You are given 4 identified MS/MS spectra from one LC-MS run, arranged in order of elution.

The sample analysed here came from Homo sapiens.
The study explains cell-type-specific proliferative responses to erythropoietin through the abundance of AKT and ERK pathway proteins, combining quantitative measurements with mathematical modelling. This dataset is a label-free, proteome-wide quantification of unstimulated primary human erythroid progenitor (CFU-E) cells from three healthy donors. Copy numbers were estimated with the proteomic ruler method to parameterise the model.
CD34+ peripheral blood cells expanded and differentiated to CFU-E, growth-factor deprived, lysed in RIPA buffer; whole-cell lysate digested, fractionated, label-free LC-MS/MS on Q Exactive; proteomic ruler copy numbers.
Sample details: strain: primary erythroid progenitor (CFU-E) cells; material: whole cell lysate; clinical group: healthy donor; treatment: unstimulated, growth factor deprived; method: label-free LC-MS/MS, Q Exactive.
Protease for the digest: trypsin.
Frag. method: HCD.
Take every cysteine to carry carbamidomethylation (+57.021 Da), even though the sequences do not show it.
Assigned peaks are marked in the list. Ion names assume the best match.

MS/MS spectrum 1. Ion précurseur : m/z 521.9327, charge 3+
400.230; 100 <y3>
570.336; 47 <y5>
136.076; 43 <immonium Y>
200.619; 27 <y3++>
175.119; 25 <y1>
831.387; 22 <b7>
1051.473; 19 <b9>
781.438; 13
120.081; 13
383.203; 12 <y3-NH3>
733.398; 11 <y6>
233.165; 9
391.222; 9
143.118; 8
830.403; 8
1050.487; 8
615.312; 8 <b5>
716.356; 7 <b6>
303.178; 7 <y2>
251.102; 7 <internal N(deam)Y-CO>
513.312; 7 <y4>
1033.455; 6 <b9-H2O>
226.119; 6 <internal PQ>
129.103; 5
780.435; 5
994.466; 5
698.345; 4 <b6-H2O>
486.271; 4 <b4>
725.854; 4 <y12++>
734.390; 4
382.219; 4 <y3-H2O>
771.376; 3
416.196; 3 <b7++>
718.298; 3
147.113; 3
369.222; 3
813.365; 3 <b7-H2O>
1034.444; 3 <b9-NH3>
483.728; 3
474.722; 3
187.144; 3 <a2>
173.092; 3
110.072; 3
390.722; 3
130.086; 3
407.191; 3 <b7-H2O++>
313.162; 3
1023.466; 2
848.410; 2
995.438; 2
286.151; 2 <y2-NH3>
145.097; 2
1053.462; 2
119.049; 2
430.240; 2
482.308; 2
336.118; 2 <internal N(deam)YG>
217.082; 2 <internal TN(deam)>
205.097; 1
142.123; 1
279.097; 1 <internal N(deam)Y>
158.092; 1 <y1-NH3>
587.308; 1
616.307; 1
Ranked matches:
1. LTRDETN(deam)YGIPQR (0.99)
Modified residues: deamidation on N7; Explained intensity: 73%; Order not shown by the fragments: T2-D4

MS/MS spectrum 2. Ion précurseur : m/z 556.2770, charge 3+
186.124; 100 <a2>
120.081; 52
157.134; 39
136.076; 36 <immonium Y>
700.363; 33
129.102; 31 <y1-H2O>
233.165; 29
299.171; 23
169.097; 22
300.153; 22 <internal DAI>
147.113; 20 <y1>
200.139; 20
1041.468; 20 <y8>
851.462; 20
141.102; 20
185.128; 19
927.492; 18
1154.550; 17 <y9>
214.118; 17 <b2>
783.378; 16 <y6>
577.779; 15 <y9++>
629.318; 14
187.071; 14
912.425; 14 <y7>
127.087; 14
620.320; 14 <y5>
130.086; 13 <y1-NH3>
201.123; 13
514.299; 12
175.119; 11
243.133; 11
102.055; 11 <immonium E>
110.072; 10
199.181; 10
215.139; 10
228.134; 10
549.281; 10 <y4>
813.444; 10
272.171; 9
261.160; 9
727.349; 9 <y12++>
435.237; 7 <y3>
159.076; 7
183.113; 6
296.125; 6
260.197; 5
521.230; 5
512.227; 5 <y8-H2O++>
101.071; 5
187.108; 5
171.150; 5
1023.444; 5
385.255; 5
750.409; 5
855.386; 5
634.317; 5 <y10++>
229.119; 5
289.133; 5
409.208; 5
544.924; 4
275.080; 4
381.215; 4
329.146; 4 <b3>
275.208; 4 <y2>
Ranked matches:
1. NVDAILEEYANCKK (0.99)
Modified residues: only the fixed ones; Explained intensity: 42%; Order not shown by the fragments: N1-V2
Likely co-fragmented peptide: AINIADELPR, 2+, precursor 556.31. Ions: y1 175.12, b2 185.13, y2 272.17, b3 299.17, y3 385.26, y4 514.30, y6 700.36, y7 813.44, y8 927.49

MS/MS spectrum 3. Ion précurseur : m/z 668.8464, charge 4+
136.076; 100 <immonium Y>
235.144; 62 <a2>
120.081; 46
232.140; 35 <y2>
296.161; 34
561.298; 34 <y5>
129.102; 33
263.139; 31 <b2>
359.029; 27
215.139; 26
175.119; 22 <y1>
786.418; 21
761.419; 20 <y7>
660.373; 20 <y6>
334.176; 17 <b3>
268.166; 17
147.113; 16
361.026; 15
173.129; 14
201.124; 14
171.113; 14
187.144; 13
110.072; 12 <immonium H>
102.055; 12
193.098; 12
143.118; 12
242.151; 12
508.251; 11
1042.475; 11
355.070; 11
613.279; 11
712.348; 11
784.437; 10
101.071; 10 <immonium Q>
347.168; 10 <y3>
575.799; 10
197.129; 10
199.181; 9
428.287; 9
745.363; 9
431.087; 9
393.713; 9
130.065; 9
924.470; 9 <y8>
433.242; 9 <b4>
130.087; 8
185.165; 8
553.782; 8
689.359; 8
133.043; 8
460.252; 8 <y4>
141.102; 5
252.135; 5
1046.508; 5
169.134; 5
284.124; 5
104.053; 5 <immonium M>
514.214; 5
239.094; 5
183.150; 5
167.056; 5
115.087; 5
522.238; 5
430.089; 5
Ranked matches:
1. YVAVMPPHIGDQPLTGAYTVTLDGR picked at isotope +1 (0.90)
Modified residues: none; Explained intensity: 41%; Order not shown by the fragments: Y1-V2, M5-A17

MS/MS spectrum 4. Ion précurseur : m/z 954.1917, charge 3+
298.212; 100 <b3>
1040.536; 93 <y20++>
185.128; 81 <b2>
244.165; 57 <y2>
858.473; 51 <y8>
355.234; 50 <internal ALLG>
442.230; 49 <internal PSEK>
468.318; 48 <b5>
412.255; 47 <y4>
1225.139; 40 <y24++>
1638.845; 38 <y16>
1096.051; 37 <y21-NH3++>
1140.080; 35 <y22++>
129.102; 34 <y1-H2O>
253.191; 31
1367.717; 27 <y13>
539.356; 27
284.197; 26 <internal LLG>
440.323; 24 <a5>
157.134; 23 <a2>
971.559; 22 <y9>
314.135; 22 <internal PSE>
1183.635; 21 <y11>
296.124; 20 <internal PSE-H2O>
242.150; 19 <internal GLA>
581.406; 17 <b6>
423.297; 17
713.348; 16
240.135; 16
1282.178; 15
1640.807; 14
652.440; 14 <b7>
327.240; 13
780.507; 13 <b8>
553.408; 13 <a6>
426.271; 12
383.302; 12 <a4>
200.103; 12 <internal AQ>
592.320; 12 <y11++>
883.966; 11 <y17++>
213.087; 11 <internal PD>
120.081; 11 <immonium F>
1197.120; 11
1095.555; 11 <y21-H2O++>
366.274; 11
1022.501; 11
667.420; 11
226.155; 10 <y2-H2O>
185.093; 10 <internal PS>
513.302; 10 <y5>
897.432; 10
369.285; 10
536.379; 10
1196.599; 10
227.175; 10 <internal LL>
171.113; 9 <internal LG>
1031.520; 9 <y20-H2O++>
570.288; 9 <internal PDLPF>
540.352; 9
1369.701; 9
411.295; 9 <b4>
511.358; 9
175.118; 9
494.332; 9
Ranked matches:
1. LALLGLAQPSEKPSSPSPDLPFTTPAPK picked at isotope +1 (0.90)
Modified residues: none; Explained intensity: 80%; Order not shown by the fragments: L1-A2, P9-E11, P13-S15, P16-S17, P18-D19, P21-T23, P25-A26, P27-K28